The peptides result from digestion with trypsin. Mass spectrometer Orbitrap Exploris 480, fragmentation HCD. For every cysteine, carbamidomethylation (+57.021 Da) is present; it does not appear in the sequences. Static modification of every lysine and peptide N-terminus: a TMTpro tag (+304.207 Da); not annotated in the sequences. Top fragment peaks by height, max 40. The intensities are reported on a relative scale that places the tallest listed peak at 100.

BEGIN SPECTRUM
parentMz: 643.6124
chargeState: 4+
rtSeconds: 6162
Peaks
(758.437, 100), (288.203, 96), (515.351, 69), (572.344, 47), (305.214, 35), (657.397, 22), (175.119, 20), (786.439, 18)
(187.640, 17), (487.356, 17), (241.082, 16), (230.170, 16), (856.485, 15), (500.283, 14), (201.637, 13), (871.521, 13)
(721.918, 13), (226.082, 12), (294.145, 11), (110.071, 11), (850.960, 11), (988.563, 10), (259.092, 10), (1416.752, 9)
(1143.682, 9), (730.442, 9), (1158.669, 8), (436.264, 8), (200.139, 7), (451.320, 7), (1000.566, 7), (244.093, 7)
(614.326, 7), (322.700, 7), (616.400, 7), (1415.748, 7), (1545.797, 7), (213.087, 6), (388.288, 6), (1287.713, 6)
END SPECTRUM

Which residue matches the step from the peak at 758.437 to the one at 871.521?
Between the peaks lies a gap of 113.084, matching leucine or isoleucine (L/I), for which the residue mass is 113.084.

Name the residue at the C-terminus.
R, that is, arginine.

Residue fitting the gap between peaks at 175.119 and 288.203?
Gap of 113.084 observed, consistent with residue mass 113.084 for leucine or isoleucine (L/I).

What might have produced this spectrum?
PLENLEEEGLPKNPDLR [0.99]

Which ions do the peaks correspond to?
175.119  y1
213.087  PD internal
226.082  EN-18 internal
241.082  EE-18 internal
244.093  EN internal
259.092  EE internal
288.203  y2
305.214  tag ion
487.356  a2
500.283  y4
515.351  b2
572.344  y7^2
614.326  y5
616.400  a3
657.397  y9^2
721.918  y10^2
730.442  a4
758.437  b4
786.439  y11^2
850.960  y12^2
856.485  PKNPD internal
871.521  b5
1000.566  b6
1143.682  y7

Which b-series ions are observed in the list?
b2, b4, b5 and b6.